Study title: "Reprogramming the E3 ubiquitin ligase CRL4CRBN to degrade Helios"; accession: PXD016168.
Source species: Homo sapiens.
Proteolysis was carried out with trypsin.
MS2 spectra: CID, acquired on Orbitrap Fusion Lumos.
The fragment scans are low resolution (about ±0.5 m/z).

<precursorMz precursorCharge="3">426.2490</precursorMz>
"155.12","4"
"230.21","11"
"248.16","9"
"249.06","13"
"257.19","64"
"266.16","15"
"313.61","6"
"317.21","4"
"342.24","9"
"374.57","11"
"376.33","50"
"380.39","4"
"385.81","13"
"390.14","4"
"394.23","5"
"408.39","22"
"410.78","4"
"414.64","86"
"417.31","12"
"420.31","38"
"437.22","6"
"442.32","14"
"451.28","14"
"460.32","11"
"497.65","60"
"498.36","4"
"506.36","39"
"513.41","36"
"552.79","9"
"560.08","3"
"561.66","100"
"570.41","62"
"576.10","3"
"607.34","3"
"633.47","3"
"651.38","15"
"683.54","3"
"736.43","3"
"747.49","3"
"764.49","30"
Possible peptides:
1. HQQLSGLHK[TMT6plex]: 99%
Formula: C53[13C]4H94N17[15N]O15; Theoretical neutral mass: 1275.7251 Da; Error: +0.1 ppm; Intensity explained: 54%; Bonds covered: 8 of 8; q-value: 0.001
Matched peaks: 248.16 -> b2-H2O, 249.06 -> b2-NH3, 257.19 -> y2(2+), 266.16 -> b2, 317.21 -> b6-H2O(2+), 342.24 -> y4(2+), 376.33 -> y1, 385.81 -> y5(2+), 394.23 -> b3, 420.31 -> p-H2O(3+), 442.32 -> y6(2+) or b8-H2O(2+), 451.28 -> b8(2+), 506.36 -> y7(2+), 513.41 -> y2, 570.41 -> y8(2+), 651.38 -> b6, 683.54 -> y4, 747.49 -> b7-NH3, 764.49 -> b7